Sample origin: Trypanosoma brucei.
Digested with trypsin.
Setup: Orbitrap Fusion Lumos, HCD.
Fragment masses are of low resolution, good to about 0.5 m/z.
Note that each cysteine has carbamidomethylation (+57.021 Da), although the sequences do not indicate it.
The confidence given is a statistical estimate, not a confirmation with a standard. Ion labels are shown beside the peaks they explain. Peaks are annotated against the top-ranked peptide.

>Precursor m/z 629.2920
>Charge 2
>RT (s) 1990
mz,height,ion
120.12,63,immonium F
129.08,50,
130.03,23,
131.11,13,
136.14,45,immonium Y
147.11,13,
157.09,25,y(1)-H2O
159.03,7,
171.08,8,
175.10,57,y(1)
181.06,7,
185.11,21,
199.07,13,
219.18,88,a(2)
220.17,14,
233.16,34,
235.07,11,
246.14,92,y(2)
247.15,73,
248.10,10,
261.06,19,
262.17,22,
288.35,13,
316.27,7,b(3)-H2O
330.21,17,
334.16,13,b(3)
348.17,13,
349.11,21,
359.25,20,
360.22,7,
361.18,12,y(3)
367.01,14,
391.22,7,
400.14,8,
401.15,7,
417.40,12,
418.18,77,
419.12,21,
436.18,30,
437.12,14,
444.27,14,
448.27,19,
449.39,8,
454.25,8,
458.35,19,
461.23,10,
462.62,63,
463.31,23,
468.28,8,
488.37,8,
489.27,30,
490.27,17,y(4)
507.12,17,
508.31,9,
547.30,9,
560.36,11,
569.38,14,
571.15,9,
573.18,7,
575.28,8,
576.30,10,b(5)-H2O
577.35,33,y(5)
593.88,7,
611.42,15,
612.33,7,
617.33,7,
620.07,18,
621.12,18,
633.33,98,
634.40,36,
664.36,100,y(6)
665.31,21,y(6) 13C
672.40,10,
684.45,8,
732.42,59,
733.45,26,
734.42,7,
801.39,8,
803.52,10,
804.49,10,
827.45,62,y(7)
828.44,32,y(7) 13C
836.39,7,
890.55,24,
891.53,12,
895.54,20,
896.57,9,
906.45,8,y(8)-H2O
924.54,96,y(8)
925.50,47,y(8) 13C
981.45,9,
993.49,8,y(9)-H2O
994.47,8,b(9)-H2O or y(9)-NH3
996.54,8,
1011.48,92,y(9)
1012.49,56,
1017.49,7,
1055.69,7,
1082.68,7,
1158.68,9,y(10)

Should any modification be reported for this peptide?
No, none to report.

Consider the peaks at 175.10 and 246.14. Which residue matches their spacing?
Measured gap 71.04 versus residue mass 71.04: a match to alanine (A).

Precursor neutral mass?
It is 1256.569 Da, since (m/z − 1.00728) × 2 gives that value.

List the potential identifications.
VFSPYSSEDAR
Probability: 0.99

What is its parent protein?
Pyruvate dehydrogenase E1 component subunit beta (Tb03.30P12.440, Q57ZD2), residues 164 to 174.

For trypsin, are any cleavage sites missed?
No, none.

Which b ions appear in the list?
b3.

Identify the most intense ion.
The peak at m/z 664.36 is y(6): the last 6 residues (SSEDAR), charge 1+.